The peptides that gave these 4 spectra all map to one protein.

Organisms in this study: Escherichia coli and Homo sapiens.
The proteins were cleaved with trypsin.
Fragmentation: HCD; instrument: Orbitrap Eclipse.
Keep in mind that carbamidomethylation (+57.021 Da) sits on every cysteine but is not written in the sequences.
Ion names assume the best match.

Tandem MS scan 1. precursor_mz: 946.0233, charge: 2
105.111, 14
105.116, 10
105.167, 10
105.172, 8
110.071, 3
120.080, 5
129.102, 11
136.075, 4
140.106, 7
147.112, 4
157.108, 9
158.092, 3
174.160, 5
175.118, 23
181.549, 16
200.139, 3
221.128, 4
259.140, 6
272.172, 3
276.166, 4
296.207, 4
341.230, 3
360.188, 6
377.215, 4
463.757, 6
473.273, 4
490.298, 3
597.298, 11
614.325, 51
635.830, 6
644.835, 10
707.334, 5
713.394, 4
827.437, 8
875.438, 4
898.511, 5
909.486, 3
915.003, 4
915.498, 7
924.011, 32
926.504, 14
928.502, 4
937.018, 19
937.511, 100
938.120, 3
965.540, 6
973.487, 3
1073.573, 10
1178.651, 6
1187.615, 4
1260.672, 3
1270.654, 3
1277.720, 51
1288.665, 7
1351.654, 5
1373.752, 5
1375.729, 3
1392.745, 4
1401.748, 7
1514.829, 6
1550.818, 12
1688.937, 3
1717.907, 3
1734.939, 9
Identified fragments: {"y1 +R": 175.118, "y2 +T": 276.166, "y3 +T": 377.215, "y4 +L": 490.298, "y8": 965.540, "y10 +NV": 1178.651, "y11 +V": 1277.720, "y12 +D": 1392.745, "y14 +GT": 1550.818, "y15 +K[Propionyl]": 1734.939, "b2 +RK[Propionyl]": 341.230, "b5 +GTD": 614.325, "b6 +V": 713.394, "b7 +N": 827.437, "b8 +V": 926.504, "b8++": 463.757, "b9 +F": 1073.573, "b10 +N": 1187.615, "b11 +T": 1288.665, "b11++": 644.835, "b12 +I": 1401.748, "b13 +L": 1514.829, "y1-H2O": 157.108, "y1-NH3": 158.092, "y2-NH3": 259.140, "y3-NH3": 360.188, "y4-NH3": 473.273, "y12-NH3": 1375.729, "y15-NH3": 1717.907, "b5-NH3": 597.298, "b8-NH3": 909.486, "b11-H2O": 1270.654, "b11-H2O++": 635.830, "a8": 898.511, "a11": 1260.672, "a12": 1373.752, "precursor-H2O++": 937.018, "precursor-NH3++": 937.511, "imm(F)": 120.080}
Matches: {"RK[Propionyl]GTDVNVFNTILTTR": "fairly high, 90%"}

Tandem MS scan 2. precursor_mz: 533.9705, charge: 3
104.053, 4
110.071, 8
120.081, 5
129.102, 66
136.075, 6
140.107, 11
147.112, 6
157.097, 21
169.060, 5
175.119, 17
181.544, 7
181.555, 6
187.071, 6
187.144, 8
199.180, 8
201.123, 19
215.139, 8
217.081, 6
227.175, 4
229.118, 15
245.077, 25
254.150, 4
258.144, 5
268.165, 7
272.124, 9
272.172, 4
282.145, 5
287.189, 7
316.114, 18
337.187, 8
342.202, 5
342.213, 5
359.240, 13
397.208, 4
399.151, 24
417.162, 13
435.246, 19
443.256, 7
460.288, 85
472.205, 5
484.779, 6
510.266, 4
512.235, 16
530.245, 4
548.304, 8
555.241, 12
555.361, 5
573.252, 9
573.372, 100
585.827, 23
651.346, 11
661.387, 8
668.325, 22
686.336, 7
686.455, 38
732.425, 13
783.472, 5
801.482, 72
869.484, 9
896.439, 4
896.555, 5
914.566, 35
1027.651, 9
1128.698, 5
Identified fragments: {"y1 +R": 175.119, "y2 +K[Propionyl]": 359.240, "y3 +T": 460.288, "y4 +L": 573.372, "y4++": 287.189, "y5 +I": 686.455, "y6 +D": 801.482, "y7 +I": 914.566, "y8 +I": 1027.651, "y9 +T": 1128.698, "b2 +GV": 157.097, "b3 +D": 272.124, "b5 +EA": 472.205, "b6 +T": 573.252, "b7 +I": 686.336, "y2-NH3": 342.213, "y4-H2O": 555.361, "y6-H2O": 783.472, "y7-H2O": 896.555, "b6-H2O": 555.241, "b7-H2O": 668.325, "b9-H2O": 896.439, "a2": 129.102, "TI-CO internal": 187.144, "II-CO internal": 199.180, "ID-CO internal": 201.123, "TI internal": 215.139, "DE-CO internal": 217.081, "II internal": 227.175, "ID internal": 229.118, "DE internal": 245.077, "DEA internal": 316.114, "IID internal": 342.202, "DEAT internal": 417.162}
Matches: {"GVDEATIIDILTK[Propionyl]R": "fairly high, 90%"}

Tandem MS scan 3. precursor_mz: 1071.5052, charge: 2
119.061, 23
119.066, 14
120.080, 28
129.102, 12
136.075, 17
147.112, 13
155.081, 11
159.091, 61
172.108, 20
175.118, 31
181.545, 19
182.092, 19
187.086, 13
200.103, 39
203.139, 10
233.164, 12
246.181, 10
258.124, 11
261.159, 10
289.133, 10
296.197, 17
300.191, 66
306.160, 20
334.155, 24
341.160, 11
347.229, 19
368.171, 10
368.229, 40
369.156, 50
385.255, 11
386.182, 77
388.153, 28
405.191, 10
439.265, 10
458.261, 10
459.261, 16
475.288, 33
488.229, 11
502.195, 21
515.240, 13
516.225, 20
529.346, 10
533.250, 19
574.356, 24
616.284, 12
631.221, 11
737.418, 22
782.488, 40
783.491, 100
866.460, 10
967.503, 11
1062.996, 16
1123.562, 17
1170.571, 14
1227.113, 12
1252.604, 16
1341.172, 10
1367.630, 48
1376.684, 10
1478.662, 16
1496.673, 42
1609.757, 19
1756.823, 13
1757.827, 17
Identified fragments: {"y1 +K": 147.112, "y2 +V": 246.181, "y3 +T": 347.229, "y4 +Q": 475.288, "y5 +V": 574.356, "y6 +Y": 737.418, "y7 +E": 866.460, "y9 +EQ": 1123.562, "y10 +E": 1252.604, "y11 +N[Deamidated]": 1367.630, "y12 +E": 1496.673, "y13 +I": 1609.757, "y14 +F": 1756.823, "b2 +QA": 200.103, "b3 +W": 386.182, "b4 +F": 533.250, "y1-H2O": 129.102, "y4-NH3": 458.261, "y12-H2O": 1478.662, "b2-H2O": 182.092, "b3-H2O": 368.171, "b3-NH3": 369.156, "b4-H2O": 515.240, "b4-NH3": 516.225, "a2": 172.108, "precursor-NH3++": 1062.996, "FI-CO internal": 233.164, "AW internal": 258.124, "FI internal": 261.159, "WF-CO internal": 306.160, "WF internal": 334.155, "AWF internal": 405.191, "imm(F)": 120.080, "imm(Y)": 136.075, "imm(W)": 159.091, "y14 iso1": 1757.827}
Matches: {"QAWFIEN[Deamidated]EEQEYVQTVK": "high, 99%"}

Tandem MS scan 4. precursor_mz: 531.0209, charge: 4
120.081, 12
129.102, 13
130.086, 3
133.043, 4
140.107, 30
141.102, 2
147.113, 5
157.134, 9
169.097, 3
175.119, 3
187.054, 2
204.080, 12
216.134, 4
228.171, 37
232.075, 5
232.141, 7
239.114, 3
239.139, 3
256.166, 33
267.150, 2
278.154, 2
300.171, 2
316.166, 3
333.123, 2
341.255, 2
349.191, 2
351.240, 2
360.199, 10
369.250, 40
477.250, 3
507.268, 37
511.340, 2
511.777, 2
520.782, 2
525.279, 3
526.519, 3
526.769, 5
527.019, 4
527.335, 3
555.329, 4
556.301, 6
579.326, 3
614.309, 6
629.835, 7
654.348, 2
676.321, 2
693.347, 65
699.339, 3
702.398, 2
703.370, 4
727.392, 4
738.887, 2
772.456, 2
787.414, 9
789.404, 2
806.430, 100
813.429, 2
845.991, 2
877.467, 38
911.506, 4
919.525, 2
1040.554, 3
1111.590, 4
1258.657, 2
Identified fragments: {"y1 +K": 147.113, "y2 +M": 278.154, "y3 +A": 349.191, "y4 +Q": 477.250, "y5 +H": 614.309, "y6 +L": 727.392, "y7 +K[Propionyl]": 911.506, "y8 +E": 1040.554, "y8++": 520.782, "y9 +A": 1111.590, "y9++": 556.301, "y10 +F": 1258.657, "y10++": 629.835, "y11++ +F": 703.370, "y12++ +A": 738.887, "y13++ +P": 787.414, "y13+++": 525.279, "y17+++": 654.348, "b2 +CA": 232.075, "b3 +T": 333.123, "y1-H2O": 129.102, "y1-NH3": 130.086, "y8-H2O++": 511.777, "a1": 133.043, "a2": 204.080, "precursor-H2O++++": 526.519, "precursor-NH3++++": 526.769, "imm(F)": 120.081, "precursor-NH3++++ iso1": 527.019}
Matches: {"CATSKPAFFAEK[Propionyl]LHQAMK": "fairly high, 90%"}

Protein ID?
Annexin A1 (ANXA1, P04083, Homo sapiens).

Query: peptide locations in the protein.
QAWFIENEEQEYVQTVK (10-26), GVDEATIIDILTKR (59-72), RKGTDVNVFNTILTTR (213-228), CATSKPAFFAEKLHQAMK (270-287).

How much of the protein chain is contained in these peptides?
They cover 65 of 346 residues (19%).